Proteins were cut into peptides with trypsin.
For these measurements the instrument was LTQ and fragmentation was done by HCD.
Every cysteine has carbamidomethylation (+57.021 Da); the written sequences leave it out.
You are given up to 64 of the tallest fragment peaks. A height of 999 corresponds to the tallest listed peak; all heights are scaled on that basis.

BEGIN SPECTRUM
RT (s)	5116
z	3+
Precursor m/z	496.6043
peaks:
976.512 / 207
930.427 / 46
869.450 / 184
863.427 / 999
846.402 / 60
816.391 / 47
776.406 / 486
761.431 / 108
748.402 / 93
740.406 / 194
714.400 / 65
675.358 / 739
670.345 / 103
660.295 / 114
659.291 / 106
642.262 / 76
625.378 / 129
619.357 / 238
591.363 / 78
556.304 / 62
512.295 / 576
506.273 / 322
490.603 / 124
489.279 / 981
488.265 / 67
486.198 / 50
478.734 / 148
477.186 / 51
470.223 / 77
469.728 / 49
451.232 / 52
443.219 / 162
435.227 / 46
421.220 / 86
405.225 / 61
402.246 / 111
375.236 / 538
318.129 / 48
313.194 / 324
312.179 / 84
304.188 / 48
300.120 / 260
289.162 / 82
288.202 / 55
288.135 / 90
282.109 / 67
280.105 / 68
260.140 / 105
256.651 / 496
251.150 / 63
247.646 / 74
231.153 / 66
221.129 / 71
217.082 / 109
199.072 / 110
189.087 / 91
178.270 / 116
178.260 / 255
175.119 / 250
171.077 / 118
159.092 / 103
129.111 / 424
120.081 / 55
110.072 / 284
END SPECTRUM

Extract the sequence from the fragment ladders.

The uncharged mass of the precursor at m/z 496.6043 (3+) is 1486.791 Da.

y series (read from the C-terminus; start 19.018, water plus a proton):
y1 175.119: +156.101 = R
y2 288.202: +113.083 = L/I
y3 375.236: +87.034 = S
y4 512.295: +137.059 = H
y5 625.378: +113.083 = L/I
y6 740.406: +115.028 = D
y7 869.450: +129.044 = E
From the final y ion to the full peptide (MH+): 618.35 = a stretch of undetermined residues

b series, read from the N-terminus, starting from a proton (1.007):
b(n) 405.225: +404.218 = a stretch of undetermined residues
b(n) 506.273: +101.048 = T
b(n) 619.357: +113.084 = L/I
b(n) 748.402: +129.045 = E
b(n) 863.427: +115.025 = D
b(n) 976.512: +113.085 = L/I

Partial sequence: [gap 404.218]TLEDLHSLR. Any L could be I.

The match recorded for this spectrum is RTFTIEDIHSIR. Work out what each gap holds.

404.218: RTF, 404.217 by calculation
Total: 1486.789 Da calculated, 1486.791 Da from the precursor.

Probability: 99%
Assigned peaks: 863.427: b7, 512.295: y4, 375.236: y3, 256.651: y4²⁺, 313.194: y5²⁺, 506.273: b4, 110.072: H immonium, 175.119: y1, 619.357: b5, 976.512: b8, 740.406: y6, 869.450: y7, 625.378: y5, 490.603: parent-H2O³⁺, 748.402: b6, 591.363: a5, 247.646: y4-H2O²⁺, 488.265: b4-H2O, 251.150: IH internal, 405.225: b3, 846.402: b7-NH3, 120.081: F immonium, 288.202: y2, 304.188: y5-H2O²⁺, 435.227: y7²⁺